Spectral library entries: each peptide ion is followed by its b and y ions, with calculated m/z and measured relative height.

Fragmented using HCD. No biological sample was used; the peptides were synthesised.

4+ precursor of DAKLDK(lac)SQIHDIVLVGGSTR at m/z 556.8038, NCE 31
175.119(26) y1
182.103(1) y3²⁺
187.071(1) b2
210.614(2) y4²⁺
288.659(7) y6²⁺
315.166(6) b3
363.199(5) y3
372.200(3) b6²⁺
385.216(3) y11³⁺
415.716(2) b7²⁺
420.220(18) y4
428.250(7) b4
477.242(100) y5
479.746(1) b8²⁺
536.288(7) b9²⁺
576.310(26) y6
577.320(8) y11²⁺
583.324(5) b15³⁺
602.332(8) b16³⁺
604.817(6) b10²⁺
662.331(50) b11²⁺
689.394(15) y7
718.873(28) b12²⁺
743.393(10) b6
768.407(54) b13²⁺
824.949(18) b14²⁺
830.425(2) b7
958.484(1) b8
1019.568(1) y18²⁺
1208.627(3) b10
1266.716(1) y12
1323.654(1) b11

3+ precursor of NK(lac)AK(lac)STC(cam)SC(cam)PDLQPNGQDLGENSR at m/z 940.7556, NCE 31
175.119(10) y1
262.151(2) y2
315.166(20) b2
376.194(9) y3
386.203(16) b3
387.703(2) b6²⁺
505.237(1) y4
562.258(29) y5
586.320(24) b4
591.250(3) b9²⁺
593.776(40) y11²⁺
657.805(1) y12²⁺
673.352(10) b5
675.342(20) y6
771.861(1) y14²⁺
774.399(4) b6
790.369(13) y7
817.861(1) b13²⁺
820.387(10) y15²⁺
918.428(15) y8
943.919(1) y17²⁺
975.449(13) y9
1089.492(9) y10
1186.545(100) y11
1278.545(1) b10
1314.603(6) y12
1542.714(1) y14
1639.767(5) y15
1731.768(1) b14

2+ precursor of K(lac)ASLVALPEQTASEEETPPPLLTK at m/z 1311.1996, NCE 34
147.113(2) y1
248.160(1) y2
272.160(21) b2
359.193(22) b3
361.245(3) y3
472.277(8) b4
571.345(5) b5
571.381(7) y5
642.382(9) b6
668.434(18) y6
755.466(3) b7
765.487(100) y7
866.535(9) y8
995.577(2) y9
1124.620(4) y10
1340.694(4) y12
1411.731(3) y13
1512.779(3) y14
1640.838(2) y15
1866.933(18) y17
1980.017(2) y18